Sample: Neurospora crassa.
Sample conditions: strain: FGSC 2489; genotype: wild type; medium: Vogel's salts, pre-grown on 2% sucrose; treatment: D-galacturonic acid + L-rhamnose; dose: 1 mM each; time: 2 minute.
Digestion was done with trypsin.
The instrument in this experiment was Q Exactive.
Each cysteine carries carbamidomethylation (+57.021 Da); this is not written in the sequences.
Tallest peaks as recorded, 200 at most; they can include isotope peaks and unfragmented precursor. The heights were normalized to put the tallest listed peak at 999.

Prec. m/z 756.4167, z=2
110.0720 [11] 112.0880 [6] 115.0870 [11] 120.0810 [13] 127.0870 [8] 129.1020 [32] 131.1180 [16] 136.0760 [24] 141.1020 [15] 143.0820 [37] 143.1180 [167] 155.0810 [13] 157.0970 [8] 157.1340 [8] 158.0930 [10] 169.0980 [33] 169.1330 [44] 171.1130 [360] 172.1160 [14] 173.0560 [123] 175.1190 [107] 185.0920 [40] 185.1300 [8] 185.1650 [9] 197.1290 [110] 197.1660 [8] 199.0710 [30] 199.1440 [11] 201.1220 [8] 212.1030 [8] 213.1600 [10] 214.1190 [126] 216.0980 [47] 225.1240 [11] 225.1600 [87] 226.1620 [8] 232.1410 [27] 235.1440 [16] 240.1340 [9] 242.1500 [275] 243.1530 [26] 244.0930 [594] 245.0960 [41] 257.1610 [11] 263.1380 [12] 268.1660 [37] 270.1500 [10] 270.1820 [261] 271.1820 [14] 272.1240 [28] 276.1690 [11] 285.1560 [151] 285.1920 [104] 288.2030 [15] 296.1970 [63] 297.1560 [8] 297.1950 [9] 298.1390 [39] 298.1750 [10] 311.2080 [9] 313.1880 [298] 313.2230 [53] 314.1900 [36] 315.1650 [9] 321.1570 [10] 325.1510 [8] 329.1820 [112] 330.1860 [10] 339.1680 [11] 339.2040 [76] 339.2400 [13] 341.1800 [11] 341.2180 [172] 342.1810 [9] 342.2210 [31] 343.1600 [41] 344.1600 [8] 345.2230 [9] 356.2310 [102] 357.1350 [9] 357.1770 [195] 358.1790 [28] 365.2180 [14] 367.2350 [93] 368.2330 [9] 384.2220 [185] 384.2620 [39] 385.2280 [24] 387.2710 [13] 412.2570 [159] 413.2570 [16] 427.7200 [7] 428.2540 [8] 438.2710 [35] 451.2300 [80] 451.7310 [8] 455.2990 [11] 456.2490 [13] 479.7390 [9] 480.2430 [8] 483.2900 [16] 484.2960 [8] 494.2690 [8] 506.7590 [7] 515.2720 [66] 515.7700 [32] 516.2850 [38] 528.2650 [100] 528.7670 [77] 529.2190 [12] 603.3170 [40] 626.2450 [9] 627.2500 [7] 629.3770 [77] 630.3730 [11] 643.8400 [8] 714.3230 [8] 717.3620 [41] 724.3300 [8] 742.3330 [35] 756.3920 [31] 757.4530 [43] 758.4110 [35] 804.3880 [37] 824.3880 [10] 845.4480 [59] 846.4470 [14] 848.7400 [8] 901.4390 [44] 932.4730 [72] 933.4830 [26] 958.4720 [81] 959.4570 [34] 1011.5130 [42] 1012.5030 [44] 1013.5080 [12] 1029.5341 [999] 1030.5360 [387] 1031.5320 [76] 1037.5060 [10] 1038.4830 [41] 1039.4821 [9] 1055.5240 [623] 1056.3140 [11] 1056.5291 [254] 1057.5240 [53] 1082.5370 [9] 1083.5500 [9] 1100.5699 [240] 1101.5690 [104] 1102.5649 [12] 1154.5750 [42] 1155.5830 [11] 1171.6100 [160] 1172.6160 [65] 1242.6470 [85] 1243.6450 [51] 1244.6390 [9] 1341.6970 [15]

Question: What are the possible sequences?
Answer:
- AVVAAAPSSEQNVIR - very strong, 99%

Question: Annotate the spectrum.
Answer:
175.1190,y1+
288.2030,y2+
387.2710,y3+
629.3770,y5+
758.4110,y6+
845.4480,y7+
932.4730,y8+
1029.5341,y9+
515.2720,y9++
1100.5699,y10+
1171.6100,y11+
1242.6470,y12+
1341.6970,y13+
171.1130,b2+
270.1820,b3+
341.2180,b4+
412.2570,b5+
483.2900,b6+
1011.5130,b11+
158.0930,y1-NH3+
1012.5030,y9-NH3+
506.7590,y9-NH3++
1083.5500,y10-NH3+
1154.5750,y11-NH3+
143.1180,a2+
313.2230,a4+
384.2620,a5+
455.2990,a6+
115.0870,int AA-CO
141.1020,int AP-CO
143.0820,int AA
157.0970,int PS-CO
169.0980,int AP
185.0920,int PS
185.1650,int VI-CO
199.1440,int VV
213.1600,int VI
214.1190,int NV
240.1340,int AAP
242.1500,int VAA
272.1240,int PSS
313.1880,int VAAA
343.1600,int APSS
112.0880,imm R-NH3
172.1160,b2+ 13C
243.1530,int VAA 13C
314.1900,int VAAA 13C
342.2210,b4+ 13C
344.1600,int APSS 13C
413.2570,b5+ 13C
484.2960,b6+ 13C
515.7700,y9++ 13C
846.4470,y7+ 13C
933.4830,y8+ 13C
1013.5080,y9-NH3+ 13C
1030.5360,y9+ 13C
1031.5320,y9+ 13C2
1101.5690,y10+ 13C
1102.5649,y10+ 13C2
1155.5830,y11-NH3+ 13C
1172.6160,y11+ 13C
1243.6450,y12+ 13C
1244.6390,y12+ 13C2

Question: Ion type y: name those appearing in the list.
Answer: y1, y2, y3, y5, y6, y7, y8, y9, y10, y11, y12 and y13.

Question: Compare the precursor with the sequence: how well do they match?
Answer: Since the calculated m/z is 756.4125, the error works out to +5.6 ppm.

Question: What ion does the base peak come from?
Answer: Assignment for m/z 1029.5341: y9+, i.e. the last 9 residues (PSSEQNVIR), charge 1+.